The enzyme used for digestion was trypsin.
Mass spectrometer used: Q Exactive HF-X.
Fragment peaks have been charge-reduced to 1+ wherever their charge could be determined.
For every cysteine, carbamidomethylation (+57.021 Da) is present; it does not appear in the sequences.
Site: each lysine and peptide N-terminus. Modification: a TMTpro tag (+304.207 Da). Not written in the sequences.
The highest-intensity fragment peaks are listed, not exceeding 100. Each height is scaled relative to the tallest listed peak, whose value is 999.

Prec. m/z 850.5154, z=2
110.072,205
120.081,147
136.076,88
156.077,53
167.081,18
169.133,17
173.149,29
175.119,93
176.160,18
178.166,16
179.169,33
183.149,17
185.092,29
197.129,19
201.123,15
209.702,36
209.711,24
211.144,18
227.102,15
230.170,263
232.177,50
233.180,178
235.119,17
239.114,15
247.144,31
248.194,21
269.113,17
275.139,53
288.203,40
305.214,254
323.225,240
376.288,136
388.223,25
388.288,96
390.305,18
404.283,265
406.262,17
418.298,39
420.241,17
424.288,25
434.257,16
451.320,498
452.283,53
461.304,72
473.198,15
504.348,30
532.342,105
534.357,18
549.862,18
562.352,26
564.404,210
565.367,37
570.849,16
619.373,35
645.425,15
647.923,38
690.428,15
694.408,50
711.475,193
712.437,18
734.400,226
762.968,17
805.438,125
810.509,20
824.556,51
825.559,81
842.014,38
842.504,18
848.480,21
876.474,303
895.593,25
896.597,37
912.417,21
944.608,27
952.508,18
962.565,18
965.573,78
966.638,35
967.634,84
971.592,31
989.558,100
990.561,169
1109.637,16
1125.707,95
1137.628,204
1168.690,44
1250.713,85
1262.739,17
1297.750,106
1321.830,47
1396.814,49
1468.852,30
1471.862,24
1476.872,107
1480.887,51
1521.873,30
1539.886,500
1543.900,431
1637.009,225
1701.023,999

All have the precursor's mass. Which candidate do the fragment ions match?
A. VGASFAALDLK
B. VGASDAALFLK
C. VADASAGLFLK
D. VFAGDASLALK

Selected: B, VGASDAALFLK.

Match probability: 0.99
Assigned peaks: 120.081: F immonium, 305.214: intact tag, 376.288: a1, 404.283: b1, 451.320: y1, 461.304: b2, 504.348: a3, 532.342: b3, 564.404: y2, 619.373: b4, 711.475: y3, 734.400: b5, 805.438: b6, 824.556: y4, 848.480: a7, 876.474: b7, 895.593: y5, 966.638: y6, 989.558: b8, 1168.690: y8